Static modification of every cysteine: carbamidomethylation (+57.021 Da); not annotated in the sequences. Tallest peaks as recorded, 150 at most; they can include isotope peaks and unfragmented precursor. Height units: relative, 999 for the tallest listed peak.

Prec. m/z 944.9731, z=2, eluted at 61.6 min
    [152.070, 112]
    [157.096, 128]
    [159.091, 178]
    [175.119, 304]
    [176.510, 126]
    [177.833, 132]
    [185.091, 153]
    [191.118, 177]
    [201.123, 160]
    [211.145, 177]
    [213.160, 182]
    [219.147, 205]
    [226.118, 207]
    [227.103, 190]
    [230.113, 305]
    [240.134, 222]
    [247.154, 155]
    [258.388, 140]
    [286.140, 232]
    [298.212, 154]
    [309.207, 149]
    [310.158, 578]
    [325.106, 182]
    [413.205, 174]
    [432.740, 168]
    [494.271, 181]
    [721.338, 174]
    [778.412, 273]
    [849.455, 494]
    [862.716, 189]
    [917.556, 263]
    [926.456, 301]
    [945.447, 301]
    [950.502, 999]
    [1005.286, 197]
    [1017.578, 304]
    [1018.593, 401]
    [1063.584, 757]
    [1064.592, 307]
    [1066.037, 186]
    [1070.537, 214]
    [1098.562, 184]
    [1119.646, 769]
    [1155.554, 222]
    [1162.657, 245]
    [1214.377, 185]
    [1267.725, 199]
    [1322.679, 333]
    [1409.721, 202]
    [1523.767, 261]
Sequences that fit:
1. AFFGGSCVLTAAAAAATFR (near certain, 99%)
Chemical formula: C85H129N23O24S | Theoretical neutral mass: 1887.9302 Da | Cleavages seen: 10 of 18 | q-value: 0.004 | Protein: RH72958p (Dmel\CG2076, Q9VZ34) | Taxon: Drosophila melanogaster | Precursor neutral mass: 1887.932 Da | Residues the ladder does not order: A1-F3, A16-F18
Ions assigned: 175.119 y1 | 191.118 a2 | 494.271 y4 | 778.412 y8 | 849.455 y9 | 950.502 y10 | 1063.584 y11 | 1064.592 y11 isotope | 1162.657 y12 | 1322.679 y13 | 1409.721 y14 | 1523.767 y16

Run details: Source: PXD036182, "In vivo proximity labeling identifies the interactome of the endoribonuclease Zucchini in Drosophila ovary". In terms of species, the sample is from Drosophila melanogaster. The sample: material: ovary; extract: streptavidin-enriched biotinylated peptides. Peptides were produced with trypsin as the protease. MS/MS on Orbitrap Eclipse, fragmentation by HCD.